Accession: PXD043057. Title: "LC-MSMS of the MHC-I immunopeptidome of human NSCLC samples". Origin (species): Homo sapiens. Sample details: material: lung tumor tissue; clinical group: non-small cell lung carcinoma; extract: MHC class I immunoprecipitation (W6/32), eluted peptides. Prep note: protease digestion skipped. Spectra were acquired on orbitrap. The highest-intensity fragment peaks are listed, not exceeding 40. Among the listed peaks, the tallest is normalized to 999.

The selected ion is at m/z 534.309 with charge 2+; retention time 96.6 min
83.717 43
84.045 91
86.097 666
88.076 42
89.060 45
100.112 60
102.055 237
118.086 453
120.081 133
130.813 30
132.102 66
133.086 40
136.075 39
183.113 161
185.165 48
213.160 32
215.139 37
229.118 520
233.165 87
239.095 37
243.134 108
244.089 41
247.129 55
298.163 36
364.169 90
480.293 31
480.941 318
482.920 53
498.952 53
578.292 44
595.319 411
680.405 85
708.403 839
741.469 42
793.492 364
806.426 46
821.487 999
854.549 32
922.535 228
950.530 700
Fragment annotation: {"118.086": "y1 +V", "247.129": "y2 +E", "480.293": "b4", "595.319": "b5 +D", "298.163": "b5²⁺", "708.403": "b6 +L", "821.487": "b7 +L", "950.530": "b8 +E", "229.118": "y2-H2O", "578.292": "b5-NH3", "84.045": "a1", "680.405": "a6", "793.492": "a7", "922.535": "a8", "185.165": "internal LV-CO", "213.160": "internal LV", "215.139": "internal LE-CO", "243.134": "internal LE", "86.097": "immonium L/I", "102.055": "immonium E"}
Best match: (-17.03)-QLVRDLLEV [99%]
Chemical formula: C48H82N12O15
Intensity explained: 80%
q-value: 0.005
From protein: Nuclear factor NF-kappa-B p105 subunit (NFKB1, P19838)
Protein's organism: Homo sapiens
Precursor neutral mass: 1066.603 Da
Order not shown by the fragments: Q1-R4